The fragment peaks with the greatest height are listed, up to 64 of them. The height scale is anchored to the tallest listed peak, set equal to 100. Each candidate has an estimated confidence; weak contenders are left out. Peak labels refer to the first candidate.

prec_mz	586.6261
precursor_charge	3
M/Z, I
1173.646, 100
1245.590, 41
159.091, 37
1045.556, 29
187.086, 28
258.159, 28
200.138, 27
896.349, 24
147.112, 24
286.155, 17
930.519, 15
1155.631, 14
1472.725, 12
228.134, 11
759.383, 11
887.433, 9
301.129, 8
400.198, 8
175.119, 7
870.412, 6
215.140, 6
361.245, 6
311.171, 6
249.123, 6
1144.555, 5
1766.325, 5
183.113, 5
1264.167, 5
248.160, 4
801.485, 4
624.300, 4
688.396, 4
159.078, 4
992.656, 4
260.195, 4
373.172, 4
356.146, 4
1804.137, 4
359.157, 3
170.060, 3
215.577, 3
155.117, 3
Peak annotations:
147.112 y1
159.091 W immonium
258.159 a2
260.195 y2
286.155 b2
359.157 internal-TEQ
361.245 y3
400.198 b3
759.383 y6
870.412 y7-NH3
887.433 y7
1144.555 y9
1245.590 y10
1472.725 y12
Peptide call: VWNLTEQQC[Carbamidomethyl]THTLK
Posterior probability: 0.98
Molecular formula: C76H120N22O24S; Monoisotopic mass: 1756.8567 Da; Share of listed intensity explained: 38%; Cleavages seen: 9 of 13; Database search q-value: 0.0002; From protein: U3 small nucleolar RNA-associated protein 13 C-terminal domain-containing protein (CELE_Y53C12B.1, O18215); Location: 135-148; Order not shown by the fragments: V1-W2, E6-Q7, C9-H11

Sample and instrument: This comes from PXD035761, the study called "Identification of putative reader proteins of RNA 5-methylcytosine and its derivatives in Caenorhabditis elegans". This sample is of Caenorhabditis elegans origin. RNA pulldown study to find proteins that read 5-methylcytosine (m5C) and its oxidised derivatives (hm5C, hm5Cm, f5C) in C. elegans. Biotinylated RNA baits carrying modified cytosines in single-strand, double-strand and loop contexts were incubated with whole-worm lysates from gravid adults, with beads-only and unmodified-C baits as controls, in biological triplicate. The sample: material: whole worm lysate, RNA bait pulldown; time: gravid adult; medium: NGM plates with E. coli HB101. Protease used: trypsin. The peptides were measured on Q Exactive. These are deconvoluted peaks, so an ion of higher charge, the precursor included, can appear at its 1+ m/z.